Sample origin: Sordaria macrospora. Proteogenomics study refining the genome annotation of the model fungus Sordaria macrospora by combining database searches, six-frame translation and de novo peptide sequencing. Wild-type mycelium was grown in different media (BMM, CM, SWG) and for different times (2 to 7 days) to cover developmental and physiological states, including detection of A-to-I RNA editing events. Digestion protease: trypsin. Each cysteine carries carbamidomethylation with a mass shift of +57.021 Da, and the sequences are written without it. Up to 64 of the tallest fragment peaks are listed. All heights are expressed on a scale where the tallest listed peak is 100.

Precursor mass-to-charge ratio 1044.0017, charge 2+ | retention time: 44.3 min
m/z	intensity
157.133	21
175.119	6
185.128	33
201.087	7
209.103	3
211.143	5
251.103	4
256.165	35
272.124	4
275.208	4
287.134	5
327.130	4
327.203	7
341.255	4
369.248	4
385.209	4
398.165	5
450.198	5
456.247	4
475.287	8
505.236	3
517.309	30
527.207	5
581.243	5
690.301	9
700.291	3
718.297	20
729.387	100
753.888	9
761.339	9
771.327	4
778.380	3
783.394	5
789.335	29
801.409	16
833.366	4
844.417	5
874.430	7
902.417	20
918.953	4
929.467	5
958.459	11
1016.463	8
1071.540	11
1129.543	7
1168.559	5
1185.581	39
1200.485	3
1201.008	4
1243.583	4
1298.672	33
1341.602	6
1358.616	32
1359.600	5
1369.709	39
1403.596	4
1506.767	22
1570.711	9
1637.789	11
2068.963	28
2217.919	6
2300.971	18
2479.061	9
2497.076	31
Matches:
* YSAQMHAINLNDPDTLQR (prob. 99%)
PTMs: none
Calculated monoisotopic mass: 2085.9902 Da
Error: -0.6 ppm
Matched intensity: 71%
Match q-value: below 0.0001
From protein: Eukaryotic translation initiation factor 3 subunit A (TIF32, A0A8S8ZVP5)
Location: 238-255
Observed mass: 2085.989 Da
Assignments: 729.387 y6+, 1185.581 y10+, 1369.709 y12+, 1298.672 y11+, 185.128 int. AI, 1358.616 b12+, 517.309 y4+, 789.335 b7+, 1506.767 y13+, 157.133 int. AI-CO, 902.417 b8+, 718.297 b6+, 1071.540 y9+, 958.459 y8+, 1637.789 y14+, 690.301 a6+, 761.339 a7+, 753.888 y13++, 1570.711 b14+, 1016.463 b9+, 1129.543 b10+, 874.430 y15-H2O++, 1341.602 b12-NH3+, 175.119 y1+, 844.417 y7+, 450.198 b4+, 287.134 int. SAQ, 581.243 b5+, 1168.559 y10-NH3+, 327.130 int. NDP, 1243.583 b11+, 918.953 y16++, 251.103 b2+, 771.327 b7-H2O+, 700.291 b6-H2O+, 209.103 int. HA